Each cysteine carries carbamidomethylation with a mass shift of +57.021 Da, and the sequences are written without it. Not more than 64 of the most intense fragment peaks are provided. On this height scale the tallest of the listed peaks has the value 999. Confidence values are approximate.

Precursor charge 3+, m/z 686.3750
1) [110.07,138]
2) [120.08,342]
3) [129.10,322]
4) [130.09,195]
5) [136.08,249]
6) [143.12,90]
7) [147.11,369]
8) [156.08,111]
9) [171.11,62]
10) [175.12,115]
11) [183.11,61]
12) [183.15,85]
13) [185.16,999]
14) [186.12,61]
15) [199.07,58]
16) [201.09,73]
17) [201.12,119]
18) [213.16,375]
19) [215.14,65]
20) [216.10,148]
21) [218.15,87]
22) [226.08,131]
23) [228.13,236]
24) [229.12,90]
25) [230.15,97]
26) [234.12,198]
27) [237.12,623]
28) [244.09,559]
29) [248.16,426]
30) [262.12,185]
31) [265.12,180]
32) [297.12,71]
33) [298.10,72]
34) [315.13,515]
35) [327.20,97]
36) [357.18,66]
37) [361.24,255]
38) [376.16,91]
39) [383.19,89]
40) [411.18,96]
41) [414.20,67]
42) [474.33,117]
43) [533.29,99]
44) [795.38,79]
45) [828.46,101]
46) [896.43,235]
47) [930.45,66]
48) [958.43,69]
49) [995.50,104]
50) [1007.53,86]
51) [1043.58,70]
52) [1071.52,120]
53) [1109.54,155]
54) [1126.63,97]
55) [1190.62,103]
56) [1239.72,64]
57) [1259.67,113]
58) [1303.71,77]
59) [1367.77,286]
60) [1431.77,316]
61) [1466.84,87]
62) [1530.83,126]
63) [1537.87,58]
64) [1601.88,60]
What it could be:
1) VLNEAVGALM(+15.99)W(+31.99)HTIILTK (prob. 0.85)
2) anything else (prob. 0.15)
PTMs: oxidation on M10 and dioxidation on W11
Formula: C93H153N23O27S
Calculated monoisotopic mass: 2056.1027 Da
Precursor mass error: +0.2 ppm
Matched intensity: 51%
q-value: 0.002
Neutral mass: 2056.103 Da
Identified fragments: 185.16 [a2]; 315.13 [int. NEA]; 248.16 [y2]; 213.16 [b2]; 147.11 [y1]; 129.10 [y1-H2O]; 1431.77 [y12]; 1367.77 [y12-CH4SO]; 361.24 [y3]; 228.13 [int. AVG]; 130.09 [y1-NH3]; 110.07 [Imm-H]; 1530.83 [y13]; 474.33 [y4]; 1190.62 [y9]; 327.20 [b3]; 230.15 [y2-H2O]; 1126.63 [y9-CH4SO]; 1466.84 [y13-CH4SO]; 1303.71 [y10]; 297.12 [int. NEA-H2O]; 1043.58 [y8]; 414.20 [int. NEAV]; 357.18 [int. LNE]; 1601.88 [y14]; 1537.87 [y14-CH4SO]

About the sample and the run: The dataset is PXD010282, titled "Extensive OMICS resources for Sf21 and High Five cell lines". The study covers Spodoptera frugiperda and Trichoplusia ni. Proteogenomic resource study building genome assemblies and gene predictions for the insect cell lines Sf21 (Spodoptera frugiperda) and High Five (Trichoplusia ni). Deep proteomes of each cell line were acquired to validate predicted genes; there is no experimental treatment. Conditions of this sample: strain: Sf21; material: cells; extract: tryptic peptides, high pH reversed-phase prefractionated; method: MaxQuant Andromeda peak list, HCD FTMS. The proteins underwent trypsin digestion. Charge deconvolution was applied to those fragments whose charge was readable.